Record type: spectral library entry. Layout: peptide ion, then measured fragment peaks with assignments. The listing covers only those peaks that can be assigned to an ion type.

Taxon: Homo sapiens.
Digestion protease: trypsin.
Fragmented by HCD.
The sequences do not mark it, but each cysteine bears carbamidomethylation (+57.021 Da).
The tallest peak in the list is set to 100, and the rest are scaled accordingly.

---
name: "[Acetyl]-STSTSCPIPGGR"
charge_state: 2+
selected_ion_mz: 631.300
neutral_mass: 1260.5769
mz: [133.044,171.077,175.120,189.088,213.088,300.120,318.131,369.189,371.176,386.216,401.168,419.179,488.201,596.354,756.384,843.417,944.465]
intensity: [6,10,12,5,18,23,5,12,8,100,25,5,10,82,23,34,12]
ann: ["imm. C(cam)","internal TS-H2O","y1","internal TS","b2-H2O","b3-H2O","b3","y4-NH3","internal CPI","y4","b4-H2O","b4","b5-H2O","y6","y7","y8","y9"]
Match confidence: near certain

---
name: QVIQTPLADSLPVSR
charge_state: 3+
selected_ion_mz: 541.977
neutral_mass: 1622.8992
mz: [101.072,169.134,173.130,175.120,197.129,200.140,201.125,228.135,229.641,242.151,441.249,458.275,552.318,553.304,570.327,571.356,658.392,773.418,844.456]
intensity: [8,7,11,21,9,10,8,8,21,8,8,100,15,9,16,7,17,18,19]
ann: ["a1","internal PV-CO","internal SL-CO","y1","internal PV","a2","internal SL","b2","y4^2","internal IQ","y4-NH3","y4","b5-H2O","b5-NH3","b5","y5","y6","y7","y8"]
Match confidence: near certain